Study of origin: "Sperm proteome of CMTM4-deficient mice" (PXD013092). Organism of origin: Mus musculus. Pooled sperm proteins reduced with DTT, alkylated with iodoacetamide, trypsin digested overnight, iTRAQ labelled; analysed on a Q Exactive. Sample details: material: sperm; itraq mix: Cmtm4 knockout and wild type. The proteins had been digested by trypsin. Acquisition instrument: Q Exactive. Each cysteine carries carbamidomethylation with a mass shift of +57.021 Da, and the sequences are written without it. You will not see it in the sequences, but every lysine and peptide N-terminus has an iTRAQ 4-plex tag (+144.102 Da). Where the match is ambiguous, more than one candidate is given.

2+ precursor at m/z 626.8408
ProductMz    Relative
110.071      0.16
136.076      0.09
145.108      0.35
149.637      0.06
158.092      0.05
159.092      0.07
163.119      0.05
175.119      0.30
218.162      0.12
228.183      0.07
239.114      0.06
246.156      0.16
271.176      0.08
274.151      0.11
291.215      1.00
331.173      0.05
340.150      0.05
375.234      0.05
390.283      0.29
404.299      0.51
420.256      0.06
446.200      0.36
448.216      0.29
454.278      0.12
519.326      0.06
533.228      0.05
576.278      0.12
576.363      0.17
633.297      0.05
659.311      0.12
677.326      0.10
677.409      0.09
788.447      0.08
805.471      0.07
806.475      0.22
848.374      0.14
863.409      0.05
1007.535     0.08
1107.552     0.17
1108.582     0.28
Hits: {"TSDQTWVK": "99%"}
PTMs: only the fixed ones | Molecular formula: C50[13C]6H89N13[15N]2O17 | Theoretical neutral mass: 1251.6703 Da | Precursor error: -2.6 ppm | Bond coverage: 6 of 7 | Residues the ladder does not order: S2-D3
Fragment matches: 145.108 whole tag; 159.092 immonium W; 218.162 a1; 246.156 b1; 291.215 y1; 390.283 y2; 448.216 b3; 576.278 b4; 576.363 y3; 659.311 b5-H2O; 677.326 b5; 677.409 y4; 788.447 y5-NH3; 805.471 y5; 863.409 b6; 1007.535 y7